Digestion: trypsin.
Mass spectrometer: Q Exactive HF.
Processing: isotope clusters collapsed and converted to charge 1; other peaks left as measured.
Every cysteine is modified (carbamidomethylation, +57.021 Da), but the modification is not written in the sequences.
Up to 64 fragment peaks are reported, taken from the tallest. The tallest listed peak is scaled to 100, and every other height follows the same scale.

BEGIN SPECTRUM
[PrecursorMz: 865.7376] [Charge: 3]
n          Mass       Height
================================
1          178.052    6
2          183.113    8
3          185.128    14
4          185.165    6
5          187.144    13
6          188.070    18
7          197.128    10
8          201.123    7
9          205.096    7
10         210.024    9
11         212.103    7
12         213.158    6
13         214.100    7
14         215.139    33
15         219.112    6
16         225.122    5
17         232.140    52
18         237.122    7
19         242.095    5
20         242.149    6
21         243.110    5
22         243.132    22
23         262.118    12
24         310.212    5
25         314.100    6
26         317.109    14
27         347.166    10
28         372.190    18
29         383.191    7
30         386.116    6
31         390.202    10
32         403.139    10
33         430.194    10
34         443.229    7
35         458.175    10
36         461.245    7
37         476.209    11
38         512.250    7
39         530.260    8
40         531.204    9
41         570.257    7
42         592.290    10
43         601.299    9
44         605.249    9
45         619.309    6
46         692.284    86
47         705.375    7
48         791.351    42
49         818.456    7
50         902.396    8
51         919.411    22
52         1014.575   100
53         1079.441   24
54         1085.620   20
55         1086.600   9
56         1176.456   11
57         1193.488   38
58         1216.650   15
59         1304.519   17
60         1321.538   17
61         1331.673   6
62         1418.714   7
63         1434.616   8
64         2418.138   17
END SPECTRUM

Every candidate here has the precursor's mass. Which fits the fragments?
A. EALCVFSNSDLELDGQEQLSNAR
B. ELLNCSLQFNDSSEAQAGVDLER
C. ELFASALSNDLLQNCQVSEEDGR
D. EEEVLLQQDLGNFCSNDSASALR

(C)
The counts of b and y ions that match are 0 for A, 1 for B, 15 for C and 0 for D.

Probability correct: 99%
Annotated peaks:
- 692.284: y6
- 232.140: y2
- 791.351: y7
- 1193.488: y10
- 215.139: a2
- 1079.441: y9
- 919.411: y8
- 243.132: b2
- 372.190: b3-18
- 1321.538: y11
- 1304.519: y11-17
- 317.109: int. SND
- 185.128: int. AL
- 1176.456: y10-17
- 476.209: y4
- 403.139: int. QNC
- 347.166: y3
- 430.194: int. LSND
- 390.202: b3
- 605.249: y5
- 601.299: b6-18
- 902.396: y8-17
- 530.260: b5-18
- 1434.616: y12
- 183.113: int. LS-18
- 443.229: b4-18
- 461.245: b4
- 201.123: int. LS
- 219.112: int. FA
- 242.149: int. LQ
- 619.309: b6
- 225.122: b2-18
- 243.110: int. QN